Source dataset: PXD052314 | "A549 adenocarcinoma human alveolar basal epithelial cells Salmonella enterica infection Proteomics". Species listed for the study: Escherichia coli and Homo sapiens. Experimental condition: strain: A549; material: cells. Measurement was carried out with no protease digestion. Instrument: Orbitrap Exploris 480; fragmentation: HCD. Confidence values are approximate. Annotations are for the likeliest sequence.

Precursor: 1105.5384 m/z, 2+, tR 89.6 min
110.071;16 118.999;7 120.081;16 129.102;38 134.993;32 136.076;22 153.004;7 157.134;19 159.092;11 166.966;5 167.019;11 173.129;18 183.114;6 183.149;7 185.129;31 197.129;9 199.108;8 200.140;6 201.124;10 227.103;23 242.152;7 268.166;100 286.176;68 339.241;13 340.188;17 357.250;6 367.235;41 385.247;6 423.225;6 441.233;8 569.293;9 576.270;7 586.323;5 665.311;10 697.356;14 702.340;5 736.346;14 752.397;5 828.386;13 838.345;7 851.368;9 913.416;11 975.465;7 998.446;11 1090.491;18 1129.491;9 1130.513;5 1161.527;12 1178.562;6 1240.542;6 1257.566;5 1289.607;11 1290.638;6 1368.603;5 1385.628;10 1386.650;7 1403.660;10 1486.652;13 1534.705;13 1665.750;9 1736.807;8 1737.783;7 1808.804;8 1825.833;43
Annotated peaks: y6 (665.311) | y7 (736.346) | y8 (851.368) | y9 (998.446) | y10 (1129.491) | y11 (1257.566) | y12 (1385.628) | y13 (1486.652) | y16 (1825.833) | y16++ (913.416) | b2 (185.129) | b3 (286.176) | b4 (385.247) | y16-NH3 (1808.804) | b3-H2O (268.166) | b4-H2O (367.235) | a2 (157.134) | a4 (357.250) | internal TV-CO (173.129) | internal TV-H2O (183.114) | internal VP (197.129) | internal PE-CO (199.108) | internal AK (200.140) | internal TV (201.124) | internal PE (227.103) | internal PEL (340.188) | internal PELT (441.233) | internal PELTQ (569.293) | internal PELTQQ (697.356) | Imm-F (120.081)
Suggested sequence: ALTVPELTQQMFDAKNMMAA [99%]
Chemical formula: C95H156N24O30S3; Theoretical neutral mass: 2209.0581 Da; Observed mass: 2209.062 Da; Order not shown by the fragments: A1-L2, P5-L7, K15-A20